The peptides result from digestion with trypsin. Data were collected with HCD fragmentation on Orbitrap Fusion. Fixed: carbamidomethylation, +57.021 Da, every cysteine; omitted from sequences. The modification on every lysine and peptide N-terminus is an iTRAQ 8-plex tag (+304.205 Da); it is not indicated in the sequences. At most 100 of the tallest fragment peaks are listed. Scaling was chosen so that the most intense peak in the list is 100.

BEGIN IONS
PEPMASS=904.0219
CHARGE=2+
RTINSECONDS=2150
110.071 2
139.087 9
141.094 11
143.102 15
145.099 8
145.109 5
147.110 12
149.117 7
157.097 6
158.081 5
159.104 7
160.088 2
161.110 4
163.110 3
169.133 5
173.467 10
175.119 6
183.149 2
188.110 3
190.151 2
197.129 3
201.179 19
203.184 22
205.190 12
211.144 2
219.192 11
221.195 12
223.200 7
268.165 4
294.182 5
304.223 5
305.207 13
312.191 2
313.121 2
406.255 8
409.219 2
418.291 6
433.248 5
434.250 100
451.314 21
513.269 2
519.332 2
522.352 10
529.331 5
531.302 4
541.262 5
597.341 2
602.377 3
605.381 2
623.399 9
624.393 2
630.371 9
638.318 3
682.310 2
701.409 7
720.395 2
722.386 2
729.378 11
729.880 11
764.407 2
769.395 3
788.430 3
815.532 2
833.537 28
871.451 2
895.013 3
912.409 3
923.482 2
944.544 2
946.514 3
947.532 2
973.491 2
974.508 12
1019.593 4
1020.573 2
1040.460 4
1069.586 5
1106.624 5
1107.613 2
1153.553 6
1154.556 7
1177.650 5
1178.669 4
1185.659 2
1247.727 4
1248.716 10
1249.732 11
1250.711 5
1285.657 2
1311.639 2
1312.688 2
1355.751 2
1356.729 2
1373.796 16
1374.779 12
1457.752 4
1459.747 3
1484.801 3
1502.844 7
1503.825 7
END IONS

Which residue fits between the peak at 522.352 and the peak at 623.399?
Measured gap 101.047 versus residue mass 101.048: a match to threonine (T).

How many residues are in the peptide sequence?
The peptide is 12 residues long.

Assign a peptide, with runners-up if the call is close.
  EPVASGEPLTAK	99%

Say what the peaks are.
451.314  y1+
522.352  y2+
623.399  y3+
833.537  y5+
1019.593  y7+
1106.624  y8+
1177.650  y9+
1373.796  y11+
434.250  b1+
531.302  b2+
630.371  b3+
701.409  b4+
788.430  b5+
974.508  b7+
1356.729  b11+
605.381  y3-H2O+
815.532  y5-H2O+
1355.751  y11-H2O+
406.255  a1+
602.377  a3+
895.013  p-H2O++
268.165  internal-PVA
312.191  internal-PLT

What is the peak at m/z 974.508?
It is b7+ at m/z 974.508: the first 7 residues (EPVASGE), charge 1+.

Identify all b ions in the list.
b1, b2, b3, b4, b5, b7 and b11.